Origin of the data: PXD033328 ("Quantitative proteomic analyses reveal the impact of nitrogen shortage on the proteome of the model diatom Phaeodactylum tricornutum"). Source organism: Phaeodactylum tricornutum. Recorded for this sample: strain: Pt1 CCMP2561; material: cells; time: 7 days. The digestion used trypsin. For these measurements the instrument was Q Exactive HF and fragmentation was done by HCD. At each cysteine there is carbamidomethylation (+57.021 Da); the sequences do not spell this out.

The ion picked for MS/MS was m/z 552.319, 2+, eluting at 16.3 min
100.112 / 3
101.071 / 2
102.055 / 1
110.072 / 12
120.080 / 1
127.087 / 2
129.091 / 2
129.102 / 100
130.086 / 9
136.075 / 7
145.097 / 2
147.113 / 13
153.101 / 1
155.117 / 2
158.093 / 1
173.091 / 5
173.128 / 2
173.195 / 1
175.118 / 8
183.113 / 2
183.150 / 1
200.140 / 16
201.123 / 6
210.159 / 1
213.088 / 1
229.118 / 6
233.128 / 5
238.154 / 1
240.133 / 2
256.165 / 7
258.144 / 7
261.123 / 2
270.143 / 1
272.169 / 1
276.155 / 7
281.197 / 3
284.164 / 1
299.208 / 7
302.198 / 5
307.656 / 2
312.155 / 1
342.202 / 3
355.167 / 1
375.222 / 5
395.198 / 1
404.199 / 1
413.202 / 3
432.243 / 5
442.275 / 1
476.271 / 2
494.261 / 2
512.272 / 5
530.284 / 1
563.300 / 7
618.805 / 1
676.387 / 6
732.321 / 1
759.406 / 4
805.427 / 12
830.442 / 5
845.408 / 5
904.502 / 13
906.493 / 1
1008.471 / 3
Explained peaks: 102.055 (imm E) | 129.102 (y1-H2O) | 130.086 (y1-NH3) | 147.113 (y1) | 183.113 (b2-NH3) | 200.140 (b2) | 258.144 (y2-H2O) | 276.155 (y2) | 281.197 (b3-H2O) | 299.208 (b3) | 342.202 (VEL internal) | 375.222 (y3) | 476.271 (y4) | 563.300 (y5) | 676.387 (y6) | 805.427 (y7) | 904.502 (y8)
Possible identities:
  AKVELSTVEK (confident)
PTMs: none
Elemental formula: C48H86N12O17
Taxon: Phaeodactylum tricornutum